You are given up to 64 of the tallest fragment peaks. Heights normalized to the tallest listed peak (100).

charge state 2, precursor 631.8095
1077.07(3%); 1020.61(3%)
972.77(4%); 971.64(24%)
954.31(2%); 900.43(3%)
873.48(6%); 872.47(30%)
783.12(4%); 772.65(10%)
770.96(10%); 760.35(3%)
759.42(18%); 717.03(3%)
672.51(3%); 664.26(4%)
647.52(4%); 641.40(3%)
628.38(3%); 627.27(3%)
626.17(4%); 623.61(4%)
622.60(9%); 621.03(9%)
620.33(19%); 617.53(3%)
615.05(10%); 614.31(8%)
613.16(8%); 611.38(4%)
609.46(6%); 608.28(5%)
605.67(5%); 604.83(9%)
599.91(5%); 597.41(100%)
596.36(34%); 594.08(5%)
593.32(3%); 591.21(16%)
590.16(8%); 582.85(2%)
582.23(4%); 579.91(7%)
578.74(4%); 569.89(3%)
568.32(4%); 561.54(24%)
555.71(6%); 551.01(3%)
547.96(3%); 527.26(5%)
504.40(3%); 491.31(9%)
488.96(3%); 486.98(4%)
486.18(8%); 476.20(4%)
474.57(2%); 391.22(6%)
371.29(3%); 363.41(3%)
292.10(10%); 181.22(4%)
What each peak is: 491.31: y4, 628.38: y5 +H, 759.42: y6 +M, 872.47: y7 +L, 971.64: y8 +V, 292.10: b2 +YQ, 391.22: b3 +V, 504.40: b4 +L, 900.43: b7 +MHQ, 611.38: y5-NH3, 760.35: y6 isotope, 873.48: y7 isotope, 972.77: y8 isotope
Peptide candidates:
#1 YQVLMHQGMR (secure, 99%)
PTMs: none
Theoretical neutral mass: 1261.6060 Da
Mass error: -1.2 ppm
Intensity explained: 23%
Cleavages seen: 6 of 9
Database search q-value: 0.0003
Measured neutral mass: 1261.604 Da

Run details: Source species: Eubacterium limosum. Experimental condition: strain: ATCC 8486; material: cells; medium: defined medium with 50 mM proline betaine; treatment: growth substrate proline betaine. The digestion used trypsin. Which instrument? Orbitrap Fusion. Expect fragment mass errors of up to 0.5 m/z.